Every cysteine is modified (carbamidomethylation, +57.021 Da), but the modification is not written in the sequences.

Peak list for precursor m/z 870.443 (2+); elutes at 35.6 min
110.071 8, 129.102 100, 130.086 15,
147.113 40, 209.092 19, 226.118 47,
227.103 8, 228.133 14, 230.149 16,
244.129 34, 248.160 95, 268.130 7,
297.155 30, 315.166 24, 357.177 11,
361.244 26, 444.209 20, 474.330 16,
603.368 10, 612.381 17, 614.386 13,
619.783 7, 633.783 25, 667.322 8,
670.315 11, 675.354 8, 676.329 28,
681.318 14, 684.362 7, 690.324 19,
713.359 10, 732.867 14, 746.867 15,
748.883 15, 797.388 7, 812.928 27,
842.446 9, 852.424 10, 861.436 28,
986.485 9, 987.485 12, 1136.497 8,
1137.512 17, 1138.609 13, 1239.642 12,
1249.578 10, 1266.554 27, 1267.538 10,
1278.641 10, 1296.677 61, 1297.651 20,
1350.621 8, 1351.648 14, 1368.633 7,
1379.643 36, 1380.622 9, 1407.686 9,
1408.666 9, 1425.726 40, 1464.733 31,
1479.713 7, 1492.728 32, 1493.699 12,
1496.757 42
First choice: DKAEGTTYRDELLTK
Reliability: near certain
Other candidates: none in contention
Modifications: none
Elemental formula: C74H122N20O28
Share of listed intensity explained: 74%
Bond coverage: 10 of 14
Precursor neutral mass: 1738.871 Da
Residues the ladder does not order: G5-T6, T7-D10
Explained peaks: y1-H2O at 129.102, y1-NH3 at 130.086, y1 at 147.113, b2-H2O at 226.118, b2-NH3 at 227.103, y2-H2O at 230.149, b2 at 244.129, y2 at 248.160, b3-H2O at 297.155, b3 at 315.166, y3 at 361.244, b4 at 444.209, y4 at 474.330, y5 at 603.368, b11++ at 633.783, b12-H2O++ at 681.318, b12++ at 690.324, y12++ at 713.359, b13++ at 746.867, y13++ at 748.883, b14++ at 797.388, y14++ at 812.928, parent-H2O++ at 861.436, b10 at 1137.512, y9 at 1138.609, b11 at 1266.554, y11 at 1296.677, a12 at 1351.648, b12 at 1379.643, y12 at 1425.726, a13 at 1464.733, b13 at 1492.728, y13 at 1496.757

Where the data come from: Biological source: Homo sapiens. Sample conditions: clinical group: histologically normal; time: adult; material: B cells; extract: basic reversed-phase peptide fractionation; method: basic reversed-phase fractionation, LTQ Orbitrap Elite; fraction: 18. Fragmentation by HCD.